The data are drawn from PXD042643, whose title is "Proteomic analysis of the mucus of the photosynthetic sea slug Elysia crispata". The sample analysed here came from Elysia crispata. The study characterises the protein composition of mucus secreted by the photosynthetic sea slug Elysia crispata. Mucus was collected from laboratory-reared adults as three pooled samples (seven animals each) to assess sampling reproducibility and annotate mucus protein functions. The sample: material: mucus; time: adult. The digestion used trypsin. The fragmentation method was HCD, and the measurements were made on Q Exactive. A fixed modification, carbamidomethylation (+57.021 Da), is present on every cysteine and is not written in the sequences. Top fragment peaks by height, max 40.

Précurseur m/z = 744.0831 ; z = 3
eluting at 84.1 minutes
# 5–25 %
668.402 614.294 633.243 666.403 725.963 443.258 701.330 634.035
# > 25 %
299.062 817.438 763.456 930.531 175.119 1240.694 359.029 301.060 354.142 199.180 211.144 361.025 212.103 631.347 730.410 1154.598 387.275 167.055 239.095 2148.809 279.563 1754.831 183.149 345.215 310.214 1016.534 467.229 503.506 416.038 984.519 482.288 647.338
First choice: LLTVLESAYPNVLSVEDLVR (90%)
PTMs: none
Elemental formula: C101H168N24O32
Theoretical neutral mass: 2229.2256 Da
Error: +0.8 ppm
Share of listed intensity explained: 29%
Bond coverage: 7 of 19
Protein's organism: Elysia crispata
Precursor neutral mass: 2229.227 Da
Stretches of unproven order: L1-Y9, P10-V12, E16-D17, L18-V19
Ions assigned: 175.119 -> y1 | 387.275 -> y3 | 631.347 -> y5 | 730.410 -> y6 | 817.438 -> y7 | 930.531 -> y8 | 1240.694 -> y11 | 310.214 -> b3-18 | 199.180 -> a2